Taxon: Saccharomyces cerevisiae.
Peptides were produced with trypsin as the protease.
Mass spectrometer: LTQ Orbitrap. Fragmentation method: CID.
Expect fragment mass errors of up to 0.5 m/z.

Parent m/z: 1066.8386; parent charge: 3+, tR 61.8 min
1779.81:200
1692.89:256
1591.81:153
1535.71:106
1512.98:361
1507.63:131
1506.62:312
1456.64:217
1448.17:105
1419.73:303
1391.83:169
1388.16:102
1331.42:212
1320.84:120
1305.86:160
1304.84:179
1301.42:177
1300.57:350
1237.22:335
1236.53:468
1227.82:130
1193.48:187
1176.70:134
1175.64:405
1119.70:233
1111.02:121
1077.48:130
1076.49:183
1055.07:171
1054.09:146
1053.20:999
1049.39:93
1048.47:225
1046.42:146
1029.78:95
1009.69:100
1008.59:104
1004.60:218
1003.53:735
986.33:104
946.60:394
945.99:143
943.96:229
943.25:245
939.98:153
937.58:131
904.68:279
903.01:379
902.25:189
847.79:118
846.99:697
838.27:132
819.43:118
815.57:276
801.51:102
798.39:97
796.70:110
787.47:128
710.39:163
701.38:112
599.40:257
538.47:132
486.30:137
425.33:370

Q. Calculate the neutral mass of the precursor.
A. Multiplying (m/z − 1.00728) by 3 gives a neutral mass of 3197.494 Da.

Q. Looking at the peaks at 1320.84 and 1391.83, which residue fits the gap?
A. The gap comes to 70.99. The residue that fits is alanine (A), residue mass 71.04.

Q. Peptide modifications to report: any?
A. Yes, the following: acetylation on the N-terminus.

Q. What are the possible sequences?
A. {"(ac)-SIENLKSFDPFADTGDDETATSNYIHIR": "99%"}

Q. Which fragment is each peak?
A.
425.33,y3
486.30,b4
538.47,y4
599.40,b5
701.38,y5
710.39,b6-NH3 or y12²⁺
787.47,y14-H2O²⁺
796.70,y14²⁺
815.57,y6
846.99,y15²⁺
904.68,y16²⁺
939.98,y17²⁺
943.25,y25³⁺
986.33,y26³⁺
1003.53,y8
1004.60,y8 iso1
1053.20,y19-H2O²⁺
1076.49,b9
1077.48,b9 iso1
1119.70,y20²⁺
1175.64,y10
1176.70,y10 iso1
1193.48,y21²⁺
1236.53,y22²⁺
1300.57,y23²⁺
1304.84,y11
1305.86,y11 iso1
1320.84,b11
1331.42,b24²⁺
1391.83,b12
1419.73,y12
1456.64,b26²⁺
1506.62,b13
1507.63,b13 iso1
1512.98,b27²⁺
1535.71,y27²⁺
1591.81,y14
1692.89,y15
1779.81,b16

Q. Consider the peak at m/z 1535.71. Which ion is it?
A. Ion y27²⁺ is the peak at m/z 1535.71: the last 27 residues (IENLKSFDPFADTGDDETATSNYIHIR), charge 2+.

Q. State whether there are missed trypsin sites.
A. Count: 1. Location: after K6.

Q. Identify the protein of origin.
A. Eukaryotic translation initiation factor eIF-1 (SUI1, P32911), residues 2 to 29.